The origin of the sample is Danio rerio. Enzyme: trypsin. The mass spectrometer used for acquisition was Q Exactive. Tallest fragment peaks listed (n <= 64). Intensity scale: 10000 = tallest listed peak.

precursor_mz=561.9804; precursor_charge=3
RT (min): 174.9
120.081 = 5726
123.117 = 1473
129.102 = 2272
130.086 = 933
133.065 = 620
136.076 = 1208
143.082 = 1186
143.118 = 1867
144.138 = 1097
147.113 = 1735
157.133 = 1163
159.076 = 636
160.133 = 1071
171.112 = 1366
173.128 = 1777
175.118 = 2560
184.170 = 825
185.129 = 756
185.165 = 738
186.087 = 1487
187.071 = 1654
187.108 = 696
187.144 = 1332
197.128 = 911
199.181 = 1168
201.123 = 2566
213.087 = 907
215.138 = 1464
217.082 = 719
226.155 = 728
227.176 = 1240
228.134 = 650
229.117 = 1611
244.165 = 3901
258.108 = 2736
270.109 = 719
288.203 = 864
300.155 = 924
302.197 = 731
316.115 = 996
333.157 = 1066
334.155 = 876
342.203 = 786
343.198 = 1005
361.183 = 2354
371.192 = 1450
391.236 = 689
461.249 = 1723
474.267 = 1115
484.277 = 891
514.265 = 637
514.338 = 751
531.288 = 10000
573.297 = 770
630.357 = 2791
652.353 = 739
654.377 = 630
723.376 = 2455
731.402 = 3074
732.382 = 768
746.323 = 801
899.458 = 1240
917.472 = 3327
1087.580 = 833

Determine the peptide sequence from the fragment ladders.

Charge 3+ and m/z 561.9804 put the neutral mass of the precursor at 1682.919 Da.

y series, C-terminal residue first, counted from water plus a proton (19.018):
y1 175.118: +156.100 = R
y? 361.183: +186.065 = a gap consistent with W, or A + D, or E + G
y? 474.267: +113.084 = L/I
y? 531.288: +57.021 = G
y? 630.357: +99.069 = V
y? 731.402: +101.045 = T
y? 917.472: +186.070 = a gap consistent with W, or A + D, or E + G
y? 1087.580: +170.108 = a gap consistent with A + V, or G + L/I
From the last y ion to the intact peptide (MH+): 596.35 = a gap of unknown composition

Beginning at a proton (1.007), read the b ions from the N-terminus:
b2 143.082: +142.075 = perhaps A + A
b3 258.108: +115.026 = D
b4 371.192: +113.084 = L/I
b5 484.277: +113.085 = L/I
b7 654.377: +170.100 = a gap consistent with A + V, or G + L/I

Joining the ladders at b 484.277 and y 1087.580: 113.08 = L/I
Joining the ladders at b 654.377 and y 1087.580: 57.02 = G
Joining the ladders at b 654.377 and y 917.472: 113.08 = L/I

Combined: <gap 142.075>DLLLGL<gap 186.070>TVGL<gap 186.065>R. These steps give only the mass of each gap. L stands for leucine or isoleucine, which have the same mass.

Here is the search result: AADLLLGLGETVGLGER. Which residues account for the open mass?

Gap 142.075 -> AA (142.074)
Gap 186.070 -> GE (186.064)
Gap 186.065 -> GE (186.064)
Total: 1682.920 Da calculated, 1682.919 Da from the precursor.

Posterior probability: 99%
Peak assignments:
mz,ion
143.082,b2
175.118,y1
228.134,internal GLG
258.108,b3
300.155,internal ADL
342.203,internal DLL
343.198,a4
361.183,y3
371.192,b4
474.267,y4
484.277,b5
514.265,y5-NH3
531.288,y5
630.357,y6
654.377,b7
731.402,y7
899.458,y9-H2O
917.472,y9
1087.580,y11